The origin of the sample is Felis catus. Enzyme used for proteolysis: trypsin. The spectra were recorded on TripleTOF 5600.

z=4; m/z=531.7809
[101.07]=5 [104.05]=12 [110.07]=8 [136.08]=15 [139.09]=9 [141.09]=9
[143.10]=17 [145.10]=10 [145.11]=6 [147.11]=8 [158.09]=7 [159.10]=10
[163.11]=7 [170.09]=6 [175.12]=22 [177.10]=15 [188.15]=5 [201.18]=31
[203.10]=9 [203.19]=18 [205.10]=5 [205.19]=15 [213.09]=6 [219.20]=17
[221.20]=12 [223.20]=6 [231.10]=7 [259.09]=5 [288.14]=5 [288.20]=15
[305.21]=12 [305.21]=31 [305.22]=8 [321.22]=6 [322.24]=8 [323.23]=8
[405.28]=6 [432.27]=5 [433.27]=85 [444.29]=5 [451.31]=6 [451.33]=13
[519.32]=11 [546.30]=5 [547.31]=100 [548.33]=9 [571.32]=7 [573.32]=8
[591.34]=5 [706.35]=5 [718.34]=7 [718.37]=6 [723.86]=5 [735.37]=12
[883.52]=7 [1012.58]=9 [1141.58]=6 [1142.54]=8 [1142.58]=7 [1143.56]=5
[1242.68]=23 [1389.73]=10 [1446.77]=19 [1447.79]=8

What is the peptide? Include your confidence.
(itraq8)-QNMGFTEEEFK(itraq8)R 0.99

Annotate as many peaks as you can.
m/z 101.07: Q immonium
m/z 104.05: M immonium
m/z 158.09: y1-17
m/z 175.12: y1
m/z 177.10: int(GF-28)
m/z 203.10: int(TE-28)
m/z 205.10: int(GF)
m/z 213.09: int(TE-18)
m/z 231.10: int(TE)
m/z 259.09: int(EE)
m/z 405.28: a1
m/z 433.27: b1
m/z 519.32: a2
m/z 547.31: b2
m/z 571.32: y6(2+)
m/z 718.34: b4-17
m/z 735.37: b4
m/z 883.52: y4
m/z 1012.58: y5
m/z 1242.68: y7
m/z 1389.73: y8
m/z 1446.77: y9

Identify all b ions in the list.
b1, b2 and b4.

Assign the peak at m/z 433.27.
It is b1 at m/z 433.27: the first residue (Q), charge 1+.

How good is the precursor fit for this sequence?
Compared with the calculated m/z (531.7806), the error amounts to +0.7 ppm.